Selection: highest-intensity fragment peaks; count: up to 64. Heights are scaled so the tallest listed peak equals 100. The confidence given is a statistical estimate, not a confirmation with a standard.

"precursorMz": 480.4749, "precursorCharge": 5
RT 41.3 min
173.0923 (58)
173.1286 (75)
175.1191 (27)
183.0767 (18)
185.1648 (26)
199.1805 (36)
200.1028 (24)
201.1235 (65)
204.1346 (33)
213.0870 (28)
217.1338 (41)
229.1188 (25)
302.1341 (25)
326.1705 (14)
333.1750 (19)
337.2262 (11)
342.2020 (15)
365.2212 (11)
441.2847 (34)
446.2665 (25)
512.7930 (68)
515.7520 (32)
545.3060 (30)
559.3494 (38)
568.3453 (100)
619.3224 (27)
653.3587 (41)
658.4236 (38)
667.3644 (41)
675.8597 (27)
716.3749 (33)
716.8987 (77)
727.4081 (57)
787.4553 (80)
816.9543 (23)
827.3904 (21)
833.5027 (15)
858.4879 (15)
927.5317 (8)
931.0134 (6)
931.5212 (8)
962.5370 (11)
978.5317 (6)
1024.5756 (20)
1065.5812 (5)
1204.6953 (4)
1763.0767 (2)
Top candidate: AQKLPDLSLVENKEHKPGPIGK
Est. probability: 99%
PTMs: none | Formula: C107H180N30O32 | Monoisotopic mass: 2397.3380 Da | Taxon: Mus musculus | Observed mass: 2397.338 Da
Peak identities:
173.0923 (58) = unassigned
173.1286 (75) = unassigned
175.1191 (27) = unassigned
183.0767 (18) = b2-NH3
185.1648 (26) = unassigned
199.1805 (36) = unassigned
200.1028 (24) = b2
201.1235 (65) = unassigned
204.1346 (33) = y2
213.0870 (28) = unassigned
217.1338 (41) = unassigned
229.1188 (25) = unassigned
302.1341 (25) = unassigned
326.1705 (14) = int(LPD)
333.1750 (19) = unassigned
337.2262 (11) = unassigned
342.2020 (15) = int(LVE)
365.2212 (11) = int(PGPI)
441.2847 (34) = b4
446.2665 (25) = unassigned
512.7930 (68) = unassigned
515.7520 (32) = unassigned
545.3060 (30) = unassigned
559.3494 (38) = unassigned
568.3453 (100) = y6
619.3224 (27) = unassigned
653.3587 (41) = b6
658.4236 (38) = unassigned
667.3644 (41) = y12²⁺
675.8597 (27) = unassigned
716.3749 (33) = unassigned
716.8987 (77) = y13²⁺
727.4081 (57) = unassigned
787.4553 (80) = unassigned
816.9543 (23) = y15²⁺
827.3904 (21) = unassigned
833.5027 (15) = y8
858.4879 (15) = unassigned
927.5317 (8) = unassigned
931.0134 (6) = y17²⁺
931.5212 (8) = y17²⁺+i
962.5370 (11) = y9
978.5317 (6) = unassigned
1024.5756 (20) = unassigned
1065.5812 (5) = unassigned
1204.6953 (4) = y11
1763.0767 (2) = unassigned

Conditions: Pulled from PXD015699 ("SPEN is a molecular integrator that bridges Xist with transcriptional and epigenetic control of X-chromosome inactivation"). Organism(s): Mus musculus. Digested with trypsin. MS/MS on Q Exactive HF-X, fragmentation by HCD.